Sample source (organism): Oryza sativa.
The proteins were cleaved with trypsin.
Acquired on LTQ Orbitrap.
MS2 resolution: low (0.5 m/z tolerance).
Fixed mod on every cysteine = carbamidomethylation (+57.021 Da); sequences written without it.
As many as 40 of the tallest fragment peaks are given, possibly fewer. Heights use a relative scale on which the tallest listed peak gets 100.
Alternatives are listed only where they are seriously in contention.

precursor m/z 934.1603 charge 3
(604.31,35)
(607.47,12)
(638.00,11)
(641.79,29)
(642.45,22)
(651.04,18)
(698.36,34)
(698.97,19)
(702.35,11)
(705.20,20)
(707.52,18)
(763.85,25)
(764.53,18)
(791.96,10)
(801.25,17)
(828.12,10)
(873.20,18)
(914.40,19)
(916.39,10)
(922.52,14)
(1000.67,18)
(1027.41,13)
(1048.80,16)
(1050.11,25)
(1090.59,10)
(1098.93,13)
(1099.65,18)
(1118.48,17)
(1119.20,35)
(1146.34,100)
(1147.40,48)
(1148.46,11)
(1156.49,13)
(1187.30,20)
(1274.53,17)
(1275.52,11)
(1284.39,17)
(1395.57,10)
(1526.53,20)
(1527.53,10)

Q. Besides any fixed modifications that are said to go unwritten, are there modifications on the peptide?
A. No, none.

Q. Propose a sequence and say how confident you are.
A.
#1 ALNEHHVLLEGSLLKPNMVTPGSESK | 99%

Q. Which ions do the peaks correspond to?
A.
604.31  y6
705.20  y7
1146.34  y11
1274.53  y12
1000.67  y19^2
1050.11  y20^2
1118.48  y21^2
1187.30  y22^2
791.96  y22^3
702.35  b6
801.25  b7
914.40  b8
1027.41  b9
1156.49  b10
607.47  b11^2
707.52  b13^2
763.85  b14^2
828.12  b15^2
1048.80  b19^2
1098.93  b20^2
1284.39  b24^2
1395.57  b13-H2O
698.36  b13-H2O^2
1147.40  y11 isotope
1275.52  y12 isotope

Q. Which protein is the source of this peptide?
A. Fructose-bisphosphate aldolase 3, cytoplasmic (FBA3, Q5N725), residues 211 to 236.

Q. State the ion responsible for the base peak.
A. m/z 1146.34 is due to y11, that is, the last 11 residues (PNMVTPGSESK), charge 1+.